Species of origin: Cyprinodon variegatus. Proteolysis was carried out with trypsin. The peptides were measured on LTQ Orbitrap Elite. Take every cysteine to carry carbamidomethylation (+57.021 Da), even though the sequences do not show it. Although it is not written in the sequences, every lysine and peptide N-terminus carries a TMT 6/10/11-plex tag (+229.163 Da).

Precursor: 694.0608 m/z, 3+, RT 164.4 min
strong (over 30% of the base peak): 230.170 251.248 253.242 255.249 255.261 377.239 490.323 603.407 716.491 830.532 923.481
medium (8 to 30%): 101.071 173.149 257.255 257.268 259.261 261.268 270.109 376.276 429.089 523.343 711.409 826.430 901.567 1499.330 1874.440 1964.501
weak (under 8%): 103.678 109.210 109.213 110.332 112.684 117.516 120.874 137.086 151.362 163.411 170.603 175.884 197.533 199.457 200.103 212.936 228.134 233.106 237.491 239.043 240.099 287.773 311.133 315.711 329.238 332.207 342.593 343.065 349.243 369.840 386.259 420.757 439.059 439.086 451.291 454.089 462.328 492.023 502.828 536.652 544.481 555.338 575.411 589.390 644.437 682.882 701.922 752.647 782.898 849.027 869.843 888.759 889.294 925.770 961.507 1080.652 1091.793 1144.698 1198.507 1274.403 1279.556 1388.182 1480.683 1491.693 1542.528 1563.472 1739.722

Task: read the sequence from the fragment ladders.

For the precursor at m/z 694.0608 in charge state 3+, the neutral mass is 2079.161 Da.

y series, read from the C-terminus, beginning at water plus a proton (19.018):
y1 376.276: +357.258 = K(+229.16)
y2 523.343: +147.067 = F
y4 711.409: +188.066 = a mass that would fit G + M, or S + T
y5 826.430: +115.021 = D
y6 923.481: +97.051 = P
Delta mass, final y ion to intact peptide (MH+): 1156.69 = an open gap

b ions, from the N-terminus, starting at a proton (1.007):
b1 377.239: +376.232 = F with the terminal +229.16
b2 490.323: +113.084 = L/I
b3 603.407: +113.084 = L/I
b4 716.491: +113.084 = L/I
b5 830.532: +114.041 = N
b6 901.567: +71.035 = A

From b 901.567, y 923.481 and the neutral mass: 256.13 = a mass that would fit Q + Q

Combined: FLLLNA[256.13 Da]PD[188.066 Da]FK. These steps give only the mass of each gap. L is written for L/I.

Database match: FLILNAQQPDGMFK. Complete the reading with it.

QQ weighs 256.117, for the gap of 256.13.
GM weighs 188.062, for the gap of 188.066.
Calculated mass 2079.159 Da; observed 2079.161 Da.

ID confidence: 99%
Peak identities:
101.071,Q immonium
200.103,AQ internal
228.134,LN internal
230.170,cleaved tag
270.109,PDG internal
349.243,a1
376.276,y1
377.239,b1
462.328,a2
490.323,b2
523.343,y2
575.411,a3
603.407,b3
711.409,y4
716.491,b4
826.430,y5
830.532,b5
901.567,b6
923.481,y6